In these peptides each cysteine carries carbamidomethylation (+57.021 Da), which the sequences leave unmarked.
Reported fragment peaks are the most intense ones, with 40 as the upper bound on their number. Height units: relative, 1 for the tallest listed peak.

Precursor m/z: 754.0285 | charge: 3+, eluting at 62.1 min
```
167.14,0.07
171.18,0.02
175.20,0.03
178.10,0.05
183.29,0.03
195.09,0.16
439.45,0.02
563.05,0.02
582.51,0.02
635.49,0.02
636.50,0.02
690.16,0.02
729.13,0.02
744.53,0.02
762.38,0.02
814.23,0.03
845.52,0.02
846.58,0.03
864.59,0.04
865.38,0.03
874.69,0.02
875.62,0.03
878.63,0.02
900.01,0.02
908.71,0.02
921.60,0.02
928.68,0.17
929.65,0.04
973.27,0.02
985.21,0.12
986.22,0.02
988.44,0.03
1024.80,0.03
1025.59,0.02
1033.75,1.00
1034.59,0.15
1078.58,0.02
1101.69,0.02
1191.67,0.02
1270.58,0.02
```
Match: GHPLGATGLAQCAELCWQLR with a sodium ion in place of a proton (+21.982 Da); the site is not settled
Probability: 0.90
Species: Homo sapiens
Neutral mass: 2259.064 Da
Peak annotations: 175.20 y1 | 762.38 y5 | 729.13 y11^2 | 814.23 y13^2 | 864.59 y14^2 | 900.01 y15^2 | 928.68 y16^2 | 985.21 y17^2 | 1033.75 y18^2 | 195.09 b2 | 582.51 b12^2 | 1024.80 y18-H2O^2 | 167.14 a2

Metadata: The sample material stems from Homo sapiens. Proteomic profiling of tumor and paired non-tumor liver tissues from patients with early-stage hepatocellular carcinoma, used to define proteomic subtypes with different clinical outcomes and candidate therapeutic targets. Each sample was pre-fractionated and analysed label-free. The proteins underwent trypsin digestion. Measured on Orbitrap Fusion (HCD). Fragment masses are of low resolution, good to about 0.5 m/z.